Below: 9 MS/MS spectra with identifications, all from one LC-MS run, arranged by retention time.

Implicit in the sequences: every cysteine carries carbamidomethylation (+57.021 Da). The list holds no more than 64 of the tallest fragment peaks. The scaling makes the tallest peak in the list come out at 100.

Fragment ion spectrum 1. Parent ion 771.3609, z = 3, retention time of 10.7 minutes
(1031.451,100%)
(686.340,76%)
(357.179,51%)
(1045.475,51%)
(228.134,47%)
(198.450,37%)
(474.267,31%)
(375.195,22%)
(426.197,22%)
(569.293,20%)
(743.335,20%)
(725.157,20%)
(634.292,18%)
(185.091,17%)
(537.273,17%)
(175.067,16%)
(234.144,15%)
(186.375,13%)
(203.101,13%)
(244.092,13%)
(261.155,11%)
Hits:
1) INEETGTKGDVHSEEPDVNNK [strong, 90%]
PTMs: none
Molecular formula: C94H150N28O40
Precursor error: +1.9 ppm
Intensity explained: 70%
Taxon: Sordaria macrospora
Measured neutral mass: 2311.061 Da
Fragment matches:
(1031.451,100%) = y9
(686.340,76%) = y6
(357.179,51%) = b3
(1045.475,51%) = b10
(228.134,47%) = b2
(198.450,37%) = unassigned
(474.267,31%) = y4
(375.195,22%) = y3
(426.197,22%) = internal PDVN
(569.293,20%) = unassigned
(743.335,20%) = unassigned
(725.157,20%) = unassigned
(634.292,18%) = y11^2
(185.091,17%) = unassigned
(537.273,17%) = unassigned
(175.067,16%) = unassigned
(234.144,15%) = unassigned
(186.375,13%) = unassigned
(203.101,13%) = unassigned
(244.092,13%) = internal NE
(261.155,11%) = y2

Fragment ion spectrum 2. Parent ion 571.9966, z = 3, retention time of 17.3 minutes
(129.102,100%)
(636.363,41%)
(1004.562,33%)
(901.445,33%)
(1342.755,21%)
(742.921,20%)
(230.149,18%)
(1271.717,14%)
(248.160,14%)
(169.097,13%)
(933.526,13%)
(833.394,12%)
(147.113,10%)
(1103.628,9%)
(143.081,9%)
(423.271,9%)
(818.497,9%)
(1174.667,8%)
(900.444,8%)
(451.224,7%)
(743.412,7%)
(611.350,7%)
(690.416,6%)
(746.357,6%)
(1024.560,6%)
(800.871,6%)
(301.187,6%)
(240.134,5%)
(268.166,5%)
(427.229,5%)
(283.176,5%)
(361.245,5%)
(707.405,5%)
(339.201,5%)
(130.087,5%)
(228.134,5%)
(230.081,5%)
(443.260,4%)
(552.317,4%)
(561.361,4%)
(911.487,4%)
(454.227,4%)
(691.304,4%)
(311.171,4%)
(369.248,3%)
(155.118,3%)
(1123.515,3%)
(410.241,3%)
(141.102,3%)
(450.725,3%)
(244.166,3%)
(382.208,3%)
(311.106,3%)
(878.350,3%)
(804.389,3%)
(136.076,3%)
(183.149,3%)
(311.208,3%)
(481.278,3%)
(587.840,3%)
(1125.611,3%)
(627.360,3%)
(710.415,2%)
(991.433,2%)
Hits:
1) AAAPAVADKETVLTKTK [strong, 90%]
PTMs: none
Molecular formula: C75H132N20O25
Precursor error: +0.4 ppm
Intensity explained: 31%
Taxon: Sordaria macrospora
Measured neutral mass: 1712.968 Da
Fragment matches:
(129.102,100%) = y1-18
(636.363,41%) = unassigned
(1004.562,33%) = unassigned
(901.445,33%) = unassigned
(1342.755,21%) = unassigned
(742.921,20%) = unassigned
(230.149,18%) = y2-18
(1271.717,14%) = unassigned
(248.160,14%) = y2
(169.097,13%) = unassigned
(933.526,13%) = unassigned
(833.394,12%) = unassigned
(147.113,10%) = y1
(1103.628,9%) = unassigned
(143.081,9%) = b2
(423.271,9%) = unassigned
(818.497,9%) = unassigned
(1174.667,8%) = unassigned
(900.444,8%) = unassigned
(451.224,7%) = unassigned
(743.412,7%) = unassigned
(611.350,7%) = unassigned
(690.416,6%) = unassigned
(746.357,6%) = unassigned
(1024.560,6%) = unassigned
(800.871,6%) = unassigned
(301.187,6%) = unassigned
(240.134,5%) = unassigned
(268.166,5%) = unassigned
(427.229,5%) = unassigned
(283.176,5%) = a4
(361.245,5%) = unassigned
(707.405,5%) = unassigned
(339.201,5%) = unassigned
(130.087,5%) = y1-17
(228.134,5%) = unassigned
(230.081,5%) = unassigned
(443.260,4%) = unassigned
(552.317,4%) = b7
(561.361,4%) = unassigned
(911.487,4%) = unassigned
(454.227,4%) = b10-17^2
(691.304,4%) = unassigned
(311.171,4%) = b4
(369.248,3%) = unassigned
(155.118,3%) = unassigned
(1123.515,3%) = unassigned
(410.241,3%) = unassigned
(141.102,3%) = unassigned
(450.725,3%) = unassigned
(244.166,3%) = unassigned
(382.208,3%) = b5
(311.106,3%) = unassigned
(878.350,3%) = unassigned
(804.389,3%) = unassigned
(136.076,3%) = unassigned
(183.149,3%) = unassigned
(311.208,3%) = unassigned
(481.278,3%) = b6
(587.840,3%) = unassigned
(1125.611,3%) = unassigned
(627.360,3%) = unassigned
(710.415,2%) = unassigned
(991.433,2%) = unassigned

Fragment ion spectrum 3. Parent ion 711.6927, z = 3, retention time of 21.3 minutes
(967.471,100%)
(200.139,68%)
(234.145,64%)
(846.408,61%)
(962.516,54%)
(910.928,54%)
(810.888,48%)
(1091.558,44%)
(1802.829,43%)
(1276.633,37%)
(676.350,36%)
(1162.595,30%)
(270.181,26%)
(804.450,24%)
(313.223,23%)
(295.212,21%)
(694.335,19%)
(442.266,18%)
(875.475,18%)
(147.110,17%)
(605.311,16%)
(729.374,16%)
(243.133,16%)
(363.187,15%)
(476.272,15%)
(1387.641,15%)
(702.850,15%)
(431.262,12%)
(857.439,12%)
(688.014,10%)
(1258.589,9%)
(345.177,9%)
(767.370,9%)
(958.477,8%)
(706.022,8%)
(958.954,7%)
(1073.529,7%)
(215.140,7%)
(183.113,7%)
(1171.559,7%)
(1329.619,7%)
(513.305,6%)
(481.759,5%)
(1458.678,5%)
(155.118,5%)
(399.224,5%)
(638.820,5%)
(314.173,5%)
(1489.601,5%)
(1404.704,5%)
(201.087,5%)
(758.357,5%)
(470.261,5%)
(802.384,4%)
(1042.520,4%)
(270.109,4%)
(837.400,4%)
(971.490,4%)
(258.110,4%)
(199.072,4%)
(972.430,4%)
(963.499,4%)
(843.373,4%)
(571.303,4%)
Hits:
1) AKLEASEQNAESAKAELESK [very strong, 99%]
PTMs: none
Molecular formula: C88H149N25O36
Precursor error: -1.6 ppm
Intensity explained: 90%
Taxon: Sordaria macrospora
Measured neutral mass: 2132.056 Da
Fragment matches:
(967.471,100%) = y18^2
(200.139,68%) = b2
(234.145,64%) = y2
(846.408,61%) = y16^2
(962.516,54%) = y9
(910.928,54%) = y17^2
(810.888,48%) = y15^2
(1091.558,44%) = y10
(1802.829,43%) = y17-18
(1276.633,37%) = y12
(676.350,36%) = y6
(1162.595,30%) = y11
(270.181,26%) = unassigned
(804.450,24%) = y7
(313.223,23%) = b3
(295.212,21%) = b3-18
(694.335,19%) = y13-17^2
(442.266,18%) = b4
(875.475,18%) = y8
(147.110,17%) = y1
(605.311,16%) = y5
(729.374,16%) = b7
(243.133,16%) = internal LE
(363.187,15%) = y3
(476.272,15%) = y4
(1387.641,15%) = unassigned
(702.850,15%) = y13^2
(431.262,12%) = unassigned
(857.439,12%) = b8
(688.014,10%) = y19^3
(1258.589,9%) = b12
(345.177,9%) = y3-18
(767.370,9%) = y14^2
(958.477,8%) = y18-18^2
(706.022,8%) = parent-17^3
(958.954,7%) = y18-17^2
(1073.529,7%) = unassigned
(215.140,7%) = internal LE-28
(183.113,7%) = b2-17
(1171.559,7%) = b11
(1329.619,7%) = b13
(513.305,6%) = b5
(481.759,5%) = y9^2
(1458.678,5%) = unassigned
(155.118,5%) = unassigned
(399.224,5%) = unassigned
(638.820,5%) = y12^2
(314.173,5%) = internal LEA
(1489.601,5%) = unassigned
(1404.704,5%) = y13
(201.087,5%) = internal EA
(758.357,5%) = y14-18^2
(470.261,5%) = unassigned
(802.384,4%) = y15-17^2
(1042.520,4%) = b10
(270.109,4%) = unassigned
(837.400,4%) = y16-18^2
(971.490,4%) = b9
(258.110,4%) = internal EQ
(199.072,4%) = unassigned
(972.430,4%) = unassigned
(963.499,4%) = unassigned
(843.373,4%) = unassigned
(571.303,4%) = unassigned

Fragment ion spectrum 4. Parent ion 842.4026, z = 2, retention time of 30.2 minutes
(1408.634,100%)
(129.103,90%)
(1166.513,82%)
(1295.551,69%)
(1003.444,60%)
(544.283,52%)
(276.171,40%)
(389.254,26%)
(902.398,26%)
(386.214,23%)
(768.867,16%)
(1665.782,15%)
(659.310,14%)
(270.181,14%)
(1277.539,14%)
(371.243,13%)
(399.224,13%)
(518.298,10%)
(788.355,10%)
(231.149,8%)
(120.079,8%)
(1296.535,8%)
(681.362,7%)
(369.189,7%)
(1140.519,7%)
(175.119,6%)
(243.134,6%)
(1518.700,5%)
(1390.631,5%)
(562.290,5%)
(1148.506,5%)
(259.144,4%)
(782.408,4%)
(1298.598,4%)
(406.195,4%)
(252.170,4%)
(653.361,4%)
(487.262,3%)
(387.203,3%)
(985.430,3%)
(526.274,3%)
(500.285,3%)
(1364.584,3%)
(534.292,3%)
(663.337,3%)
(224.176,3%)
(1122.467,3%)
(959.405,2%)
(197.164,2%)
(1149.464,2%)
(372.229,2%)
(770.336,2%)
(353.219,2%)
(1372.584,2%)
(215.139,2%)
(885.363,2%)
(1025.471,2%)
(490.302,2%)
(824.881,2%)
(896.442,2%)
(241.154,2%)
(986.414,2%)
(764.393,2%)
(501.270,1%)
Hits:
1) FKLEYTNEDGTPNR [very strong, 99%]
PTMs: none
Molecular formula: C73H110N20O26
Precursor error: +0.4 ppm
Intensity explained: 77%
Taxon: Sordaria macrospora
Measured neutral mass: 1682.791 Da
Fragment matches:
(1408.634,100%) = y12
(129.103,90%) = unassigned
(1166.513,82%) = y10
(1295.551,69%) = y11
(1003.444,60%) = y9
(544.283,52%) = y5
(276.171,40%) = b2
(389.254,26%) = b3
(902.398,26%) = y8
(386.214,23%) = y3
(768.867,16%) = y13^2
(1665.782,15%) = unassigned
(659.310,14%) = y6
(270.181,14%) = unassigned
(1277.539,14%) = y11-18
(371.243,13%) = b3-18
(399.224,13%) = unassigned
(518.298,10%) = b4
(788.355,10%) = y7
(231.149,8%) = unassigned
(120.079,8%) = Imm-F
(1296.535,8%) = unassigned
(681.362,7%) = b5
(369.189,7%) = y3-17
(1140.519,7%) = b9
(175.119,6%) = y1
(243.134,6%) = internal LE
(1518.700,5%) = unassigned
(1390.631,5%) = y12-18
(562.290,5%) = unassigned
(1148.506,5%) = y10-18
(259.144,4%) = b2-17
(782.408,4%) = b6
(1298.598,4%) = b11
(406.195,4%) = internal LEY
(252.170,4%) = unassigned
(653.361,4%) = a5
(487.262,3%) = y4
(387.203,3%) = unassigned
(985.430,3%) = y9-18
(526.274,3%) = y5-18
(500.285,3%) = b4-18
(1364.584,3%) = unassigned
(534.292,3%) = internal KLEY
(663.337,3%) = unassigned
(224.176,3%) = unassigned
(1122.467,3%) = unassigned
(959.405,2%) = unassigned
(197.164,2%) = unassigned
(1149.464,2%) = unassigned
(372.229,2%) = b3-17
(770.336,2%) = y7-18
(353.219,2%) = unassigned
(1372.584,2%) = unassigned
(215.139,2%) = internal LE-28
(885.363,2%) = y8-17
(1025.471,2%) = unassigned
(490.302,2%) = a4
(824.881,2%) = unassigned
(896.442,2%) = unassigned
(241.154,2%) = unassigned
(986.414,2%) = y9-17
(764.393,2%) = b6-18
(501.270,1%) = b4-17

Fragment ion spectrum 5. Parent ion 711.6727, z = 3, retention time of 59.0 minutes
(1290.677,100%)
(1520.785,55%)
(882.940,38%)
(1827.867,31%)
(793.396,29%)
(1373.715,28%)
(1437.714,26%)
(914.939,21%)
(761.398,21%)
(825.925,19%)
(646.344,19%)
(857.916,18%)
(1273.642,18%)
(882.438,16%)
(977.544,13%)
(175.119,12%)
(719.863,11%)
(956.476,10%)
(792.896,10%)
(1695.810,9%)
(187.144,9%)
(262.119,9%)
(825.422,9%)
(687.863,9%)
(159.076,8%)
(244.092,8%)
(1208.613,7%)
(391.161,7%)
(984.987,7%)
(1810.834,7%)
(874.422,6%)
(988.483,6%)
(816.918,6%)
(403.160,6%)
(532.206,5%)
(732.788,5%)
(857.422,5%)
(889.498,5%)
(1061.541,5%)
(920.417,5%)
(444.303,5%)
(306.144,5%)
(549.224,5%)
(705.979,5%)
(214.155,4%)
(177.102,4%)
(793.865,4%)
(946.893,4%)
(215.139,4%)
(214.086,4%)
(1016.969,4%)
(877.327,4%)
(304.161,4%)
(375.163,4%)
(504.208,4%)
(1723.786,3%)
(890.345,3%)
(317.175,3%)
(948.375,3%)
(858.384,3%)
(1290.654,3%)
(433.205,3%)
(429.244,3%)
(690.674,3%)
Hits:
1) TGFNEFM[Oxidation]PSEAGYLELRR [very strong, 99%]
PTMs: oxidation on M7
Molecular formula: C94H141N25O30S
Precursor error: -1.6 ppm
Intensity explained: 50%
Taxon: Sordaria macrospora
Measured neutral mass: 2131.996 Da
Fragment matches:
(1290.677,100%) = y11
(1520.785,55%) = y13-64
(882.940,38%) = unassigned
(1827.867,31%) = y15
(793.396,29%) = unassigned
(1373.715,28%) = y12-64
(1437.714,26%) = y12
(914.939,21%) = unassigned
(761.398,21%) = unassigned
(825.925,19%) = unassigned
(646.344,19%) = unassigned
(857.916,18%) = unassigned
(1273.642,18%) = y11-17
(882.438,16%) = unassigned
(977.544,13%) = y8
(175.119,12%) = y1
(719.863,11%) = unassigned
(956.476,10%) = unassigned
(792.896,10%) = y13^2
(1695.810,9%) = y14-18
(187.144,9%) = unassigned
(262.119,9%) = unassigned
(825.422,9%) = y14-64^2
(687.863,9%) = unassigned
(159.076,8%) = b2
(244.092,8%) = unassigned
(1208.613,7%) = unassigned
(391.161,7%) = internal FNE
(984.987,7%) = unassigned
(1810.834,7%) = y15-17
(874.422,6%) = unassigned
(988.483,6%) = unassigned
(816.918,6%) = unassigned
(403.160,6%) = b4-17
(532.206,5%) = b5-17
(732.788,5%) = unassigned
(857.422,5%) = y14^2
(889.498,5%) = unassigned
(1061.541,5%) = unassigned
(920.417,5%) = unassigned
(444.303,5%) = y3
(306.144,5%) = b3
(549.224,5%) = b5
(705.979,5%) = unassigned
(214.155,4%) = unassigned
(177.102,4%) = unassigned
(793.865,4%) = unassigned
(946.893,4%) = unassigned
(215.139,4%) = unassigned
(214.086,4%) = unassigned
(1016.969,4%) = unassigned
(877.327,4%) = unassigned
(304.161,4%) = unassigned
(375.163,4%) = unassigned
(504.208,4%) = unassigned
(1723.786,3%) = unassigned
(890.345,3%) = unassigned
(317.175,3%) = unassigned
(948.375,3%) = unassigned
(858.384,3%) = unassigned
(1290.654,3%) = unassigned
(433.205,3%) = unassigned
(429.244,3%) = unassigned
(690.674,3%) = unassigned

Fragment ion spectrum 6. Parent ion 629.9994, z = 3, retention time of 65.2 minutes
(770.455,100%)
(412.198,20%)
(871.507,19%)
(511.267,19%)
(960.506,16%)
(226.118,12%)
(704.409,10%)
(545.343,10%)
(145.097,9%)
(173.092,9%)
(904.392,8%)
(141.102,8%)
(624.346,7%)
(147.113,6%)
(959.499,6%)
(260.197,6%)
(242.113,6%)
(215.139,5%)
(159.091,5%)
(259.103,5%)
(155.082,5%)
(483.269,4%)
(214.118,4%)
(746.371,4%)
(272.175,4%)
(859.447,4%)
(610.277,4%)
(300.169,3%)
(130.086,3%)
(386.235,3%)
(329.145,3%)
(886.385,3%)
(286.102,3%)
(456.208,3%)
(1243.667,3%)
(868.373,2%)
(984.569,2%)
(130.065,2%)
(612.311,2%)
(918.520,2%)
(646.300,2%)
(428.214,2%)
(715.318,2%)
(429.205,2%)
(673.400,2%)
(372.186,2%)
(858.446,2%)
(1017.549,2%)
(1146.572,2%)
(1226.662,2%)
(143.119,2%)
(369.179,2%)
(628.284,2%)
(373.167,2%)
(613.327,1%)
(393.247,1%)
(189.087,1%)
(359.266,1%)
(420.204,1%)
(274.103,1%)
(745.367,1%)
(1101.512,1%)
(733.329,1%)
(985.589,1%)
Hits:
1) ATSSEGLSGNLTPQWVIK [very strong, 99%]
PTMs: none
Molecular formula: C83H134N22O28
Precursor error: +1.4 ppm
Intensity explained: 73%
Taxon: Sordaria macrospora
Measured neutral mass: 1886.976 Da
Fragment matches:
(770.455,100%) = y6
(412.198,20%) = internal PQW
(871.507,19%) = y7
(511.267,19%) = internal PQWV
(960.506,16%) = unassigned
(226.118,12%) = internal PQ
(704.409,10%) = unassigned
(545.343,10%) = y4
(145.097,9%) = a2
(173.092,9%) = b2
(904.392,8%) = b10
(141.102,8%) = unassigned
(624.346,7%) = internal PQWVI
(147.113,6%) = y1
(959.499,6%) = unassigned
(260.197,6%) = y2
(242.113,6%) = b3-18
(215.139,5%) = internal LT
(159.091,5%) = Imm-W
(259.103,5%) = internal SGN
(155.082,5%) = b2-18
(483.269,4%) = unassigned
(214.118,4%) = unassigned
(746.371,4%) = unassigned
(272.175,4%) = unassigned
(859.447,4%) = unassigned
(610.277,4%) = unassigned
(300.169,3%) = unassigned
(130.086,3%) = y1-17
(386.235,3%) = unassigned
(329.145,3%) = b4-18
(886.385,3%) = b10-18
(286.102,3%) = unassigned
(456.208,3%) = unassigned
(1243.667,3%) = unassigned
(868.373,2%) = unassigned
(984.569,2%) = y8
(130.065,2%) = unassigned
(612.311,2%) = unassigned
(918.520,2%) = unassigned
(646.300,2%) = b7
(428.214,2%) = unassigned
(715.318,2%) = b8-18
(429.205,2%) = unassigned
(673.400,2%) = y5
(372.186,2%) = internal LSGN
(858.446,2%) = y16^2
(1017.549,2%) = unassigned
(1146.572,2%) = unassigned
(1226.662,2%) = unassigned
(143.119,2%) = unassigned
(369.179,2%) = unassigned
(628.284,2%) = b7-18
(373.167,2%) = unassigned
(613.327,1%) = y11-17^2
(393.247,1%) = unassigned
(189.087,1%) = internal TS
(359.266,1%) = y3
(420.204,1%) = unassigned
(274.103,1%) = internal SEG
(745.367,1%) = unassigned
(1101.512,1%) = b12-17
(733.329,1%) = b8
(985.589,1%) = unassigned

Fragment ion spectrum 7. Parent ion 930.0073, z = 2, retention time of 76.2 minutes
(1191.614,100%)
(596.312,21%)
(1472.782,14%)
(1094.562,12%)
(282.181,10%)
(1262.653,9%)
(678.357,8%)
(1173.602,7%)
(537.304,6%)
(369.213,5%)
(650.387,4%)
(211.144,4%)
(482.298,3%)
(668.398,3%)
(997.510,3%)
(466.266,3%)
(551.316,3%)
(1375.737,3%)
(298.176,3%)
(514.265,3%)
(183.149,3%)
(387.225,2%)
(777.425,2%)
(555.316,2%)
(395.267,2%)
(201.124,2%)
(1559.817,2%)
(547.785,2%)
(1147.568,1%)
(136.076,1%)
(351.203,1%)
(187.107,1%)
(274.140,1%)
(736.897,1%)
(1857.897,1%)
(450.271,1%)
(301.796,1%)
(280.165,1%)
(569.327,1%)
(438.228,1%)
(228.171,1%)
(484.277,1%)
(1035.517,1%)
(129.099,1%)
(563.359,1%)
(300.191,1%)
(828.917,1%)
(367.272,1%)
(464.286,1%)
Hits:
1) LSVSPLAPPGYVPTTFGR [very strong, 99%]
PTMs: none
Molecular formula: C87H135N21O24
Precursor error: +0.6 ppm
Intensity explained: 87%
Taxon: Sordaria macrospora
Measured neutral mass: 1858.000 Da
Fragment matches:
(1191.614,100%) = y11
(596.312,21%) = y11^2
(1472.782,14%) = y14
(1094.562,12%) = y10
(282.181,10%) = b3-18
(1262.653,9%) = y12
(678.357,8%) = y6
(1173.602,7%) = y11-18
(537.304,6%) = unassigned
(369.213,5%) = b4-18
(650.387,4%) = b7-18
(211.144,4%) = internal PL
(482.298,3%) = unassigned
(668.398,3%) = b7
(997.510,3%) = y9
(466.266,3%) = b5-18
(551.316,3%) = unassigned
(1375.737,3%) = y13
(298.176,3%) = internal SPL
(514.265,3%) = internal PPGYV
(183.149,3%) = internal PL-28
(387.225,2%) = b4
(777.425,2%) = y7
(555.316,2%) = unassigned
(395.267,2%) = unassigned
(201.124,2%) = b2
(1559.817,2%) = y15
(547.785,2%) = y10^2
(1147.568,1%) = unassigned
(136.076,1%) = Imm-Y
(351.203,1%) = unassigned
(187.107,1%) = internal SV
(274.140,1%) = internal SVS
(736.897,1%) = y14^2
(1857.897,1%) = unassigned
(450.271,1%) = unassigned
(301.796,1%) = unassigned
(280.165,1%) = internal SPL-18
(569.327,1%) = unassigned
(438.228,1%) = unassigned
(228.171,1%) = unassigned
(484.277,1%) = b5
(1035.517,1%) = unassigned
(129.099,1%) = unassigned
(563.359,1%) = unassigned
(300.191,1%) = b3
(828.917,1%) = unassigned
(367.272,1%) = unassigned
(464.286,1%) = unassigned

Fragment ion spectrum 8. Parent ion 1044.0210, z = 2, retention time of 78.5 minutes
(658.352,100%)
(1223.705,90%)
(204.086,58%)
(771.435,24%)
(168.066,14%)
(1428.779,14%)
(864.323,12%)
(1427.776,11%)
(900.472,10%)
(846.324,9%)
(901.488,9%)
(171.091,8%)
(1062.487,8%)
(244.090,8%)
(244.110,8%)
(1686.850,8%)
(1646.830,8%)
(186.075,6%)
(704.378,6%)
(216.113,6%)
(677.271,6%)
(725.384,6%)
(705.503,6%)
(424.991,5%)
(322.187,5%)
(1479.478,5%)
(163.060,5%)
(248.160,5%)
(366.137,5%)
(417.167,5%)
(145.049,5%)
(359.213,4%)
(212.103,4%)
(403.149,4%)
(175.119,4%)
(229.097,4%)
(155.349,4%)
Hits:
1) DQASEEGFPLIELPQGTQK [strong, 90%]
PTMs: none
Molecular formula: C91H143N23O33
Precursor error: +2.7 ppm
Intensity explained: 56%
Taxon: Sordaria macrospora
Measured neutral mass: 2086.027 Da
Fragment matches:
(658.352,100%) = y6
(1223.705,90%) = y11
(204.086,58%) = unassigned
(771.435,24%) = y7
(168.066,14%) = unassigned
(1428.779,14%) = y13 iso1
(864.323,12%) = b8
(1427.776,11%) = y13
(900.472,10%) = y8
(846.324,9%) = b8-18
(901.488,9%) = unassigned
(171.091,8%) = unassigned
(1062.487,8%) = unassigned
(244.090,8%) = b2
(244.110,8%) = unassigned
(1686.850,8%) = unassigned
(1646.830,8%) = unassigned
(186.075,6%) = unassigned
(704.378,6%) = unassigned
(216.113,6%) = unassigned
(677.271,6%) = unassigned
(725.384,6%) = unassigned
(705.503,6%) = unassigned
(424.991,5%) = unassigned
(322.187,5%) = unassigned
(1479.478,5%) = unassigned
(163.060,5%) = unassigned
(248.160,5%) = unassigned
(366.137,5%) = unassigned
(417.167,5%) = unassigned
(145.049,5%) = unassigned
(359.213,4%) = unassigned
(212.103,4%) = unassigned
(403.149,4%) = unassigned
(175.119,4%) = unassigned
(229.097,4%) = unassigned
(155.349,4%) = unassigned

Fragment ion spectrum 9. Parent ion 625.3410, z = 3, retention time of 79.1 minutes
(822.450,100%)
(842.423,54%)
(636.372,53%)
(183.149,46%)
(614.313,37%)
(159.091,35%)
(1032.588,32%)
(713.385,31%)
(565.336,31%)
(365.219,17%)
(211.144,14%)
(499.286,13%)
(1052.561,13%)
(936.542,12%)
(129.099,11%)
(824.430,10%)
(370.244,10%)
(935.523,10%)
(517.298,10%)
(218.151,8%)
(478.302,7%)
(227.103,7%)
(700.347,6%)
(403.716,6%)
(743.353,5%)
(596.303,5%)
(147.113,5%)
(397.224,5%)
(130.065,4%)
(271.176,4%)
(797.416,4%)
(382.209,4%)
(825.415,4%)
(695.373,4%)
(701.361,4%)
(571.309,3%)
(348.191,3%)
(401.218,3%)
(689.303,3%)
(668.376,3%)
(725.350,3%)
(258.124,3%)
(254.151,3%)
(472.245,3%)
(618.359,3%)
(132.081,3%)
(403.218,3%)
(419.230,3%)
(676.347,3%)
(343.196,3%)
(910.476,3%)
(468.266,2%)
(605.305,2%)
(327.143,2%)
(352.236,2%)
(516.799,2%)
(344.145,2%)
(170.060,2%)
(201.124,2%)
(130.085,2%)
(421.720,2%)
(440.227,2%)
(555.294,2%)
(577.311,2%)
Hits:
1) AAKVEDVEPIWASLFAK [very strong, 99%]
PTMs: none
Molecular formula: C88H136N20O25
Precursor error: +1.4 ppm
Intensity explained: 83%
Taxon: Sordaria macrospora
Measured neutral mass: 1873.001 Da
Fragment matches:
(822.450,100%) = y7
(842.423,54%) = b8
(636.372,53%) = y6
(183.149,46%) = internal PI-28
(614.313,37%) = b6
(159.091,35%) = Imm-W
(1032.588,32%) = y9
(713.385,31%) = b7
(565.336,31%) = y5
(365.219,17%) = y3
(211.144,14%) = internal PI
(499.286,13%) = b5
(1052.561,13%) = b10
(936.542,12%) = unassigned
(129.099,11%) = unassigned
(824.430,10%) = unassigned
(370.244,10%) = b4
(935.523,10%) = y8
(517.298,10%) = unassigned
(218.151,8%) = y2
(478.302,7%) = y4
(227.103,7%) = internal EP
(700.347,6%) = unassigned
(403.716,6%) = unassigned
(743.353,5%) = unassigned
(596.303,5%) = b6-18
(147.113,5%) = y1
(397.224,5%) = internal PIW
(130.065,4%) = unassigned
(271.176,4%) = b3
(797.416,4%) = unassigned
(382.209,4%) = unassigned
(825.415,4%) = unassigned
(695.373,4%) = b7-18
(701.361,4%) = unassigned
(571.309,3%) = unassigned
(348.191,3%) = y3-17
(401.218,3%) = unassigned
(689.303,3%) = unassigned
(668.376,3%) = internal PIWASL
(725.350,3%) = unassigned
(258.124,3%) = internal WA
(254.151,3%) = b3-17
(472.245,3%) = unassigned
(618.359,3%) = y6-18
(132.081,3%) = unassigned
(403.218,3%) = y7-17^2
(419.230,3%) = internal ASLF
(676.347,3%) = unassigned
(343.196,3%) = unassigned
(910.476,3%) = unassigned
(468.266,2%) = y8^2
(605.305,2%) = unassigned
(327.143,2%) = unassigned
(352.236,2%) = b4-18
(516.799,2%) = y9^2
(344.145,2%) = internal VED
(170.060,2%) = unassigned
(201.124,2%) = y2-17
(130.085,2%) = y1-17
(421.720,2%) = b8^2
(440.227,2%) = unassigned
(555.294,2%) = internal PIWAS
(577.311,2%) = unassigned

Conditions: Sample origin: Sordaria macrospora. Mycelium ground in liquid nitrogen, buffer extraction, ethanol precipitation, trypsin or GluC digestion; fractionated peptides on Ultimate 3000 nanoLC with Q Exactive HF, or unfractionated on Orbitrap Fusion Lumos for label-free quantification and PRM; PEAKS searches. Sample conditions: strain: R19027 (wild type); genotype: wild type; genome: PRJNA391581; material: mycelium; time: 7 days; medium: BMM liquid medium; method: trypsin digestion, pH 8. Digestion of the proteins employed trypsin.